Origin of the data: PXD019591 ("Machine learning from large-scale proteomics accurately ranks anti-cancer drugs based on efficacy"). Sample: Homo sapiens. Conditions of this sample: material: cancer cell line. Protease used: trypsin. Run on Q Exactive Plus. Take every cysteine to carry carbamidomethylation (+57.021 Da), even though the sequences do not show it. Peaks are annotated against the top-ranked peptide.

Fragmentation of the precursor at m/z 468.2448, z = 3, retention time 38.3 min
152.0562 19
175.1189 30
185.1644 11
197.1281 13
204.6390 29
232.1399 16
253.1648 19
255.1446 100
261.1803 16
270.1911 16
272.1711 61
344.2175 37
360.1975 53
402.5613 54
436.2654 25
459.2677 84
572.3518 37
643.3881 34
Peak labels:
ion	m/z
y(1)	175.1189
y(2)	232.1399
y(3)	360.1975
y(4)	459.2677
y(5)	572.3518
y(6)	643.3881
b(2)	270.1911
b(2)-17	253.1648
b(4)-98	436.2654
Plausible peptides:
1. LRS[Phospho]PPEALVQGR: confident
Modifications: phosphorylation on S3 | Theoretical neutral mass: 1401.7130 Da | Error: -0.3 ppm | Cleavages seen: 7 of 11 | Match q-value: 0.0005 | Source protein: LIM domain and actin-binding protein 1 (LIMA1, Q9UHB6) | Protein positions: 130-141 | Residues whose order the peaks leave open: L1-R2, S3-E6